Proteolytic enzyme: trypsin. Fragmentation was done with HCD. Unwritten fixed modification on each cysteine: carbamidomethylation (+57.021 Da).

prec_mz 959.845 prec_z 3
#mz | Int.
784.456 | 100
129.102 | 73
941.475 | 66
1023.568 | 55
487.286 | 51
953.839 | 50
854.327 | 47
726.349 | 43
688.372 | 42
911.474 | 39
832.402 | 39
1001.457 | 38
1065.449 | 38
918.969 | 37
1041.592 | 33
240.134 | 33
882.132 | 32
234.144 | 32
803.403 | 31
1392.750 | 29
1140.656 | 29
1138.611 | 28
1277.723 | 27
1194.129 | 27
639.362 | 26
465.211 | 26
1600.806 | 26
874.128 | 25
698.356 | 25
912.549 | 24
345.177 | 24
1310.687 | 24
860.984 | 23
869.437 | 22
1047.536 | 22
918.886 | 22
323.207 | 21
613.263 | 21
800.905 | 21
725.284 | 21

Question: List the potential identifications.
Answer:
* KESKEETPEVTKVN(deam)HVEKPPKVESK (0.99)

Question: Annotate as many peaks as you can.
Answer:
234.144  y2+
784.456  y7+
912.549  y8+
1041.592  y9+
1140.656  y10+
1277.723  y11+
639.362  y11++
1392.750  y12+
860.984  y15++
1023.568  y18++
1138.611  y20++
1310.687  y23++
874.128  y23+++
345.177  b3+
832.402  b7+
1600.806  b14+
800.905  b14++
869.437  b15++
918.969  b16++
1047.536  b18++
129.102  y1-H2O+
1194.129  y21-H2O++
240.134  b2-H2O+
953.839  precursor-H2O+++
323.207  internal KPP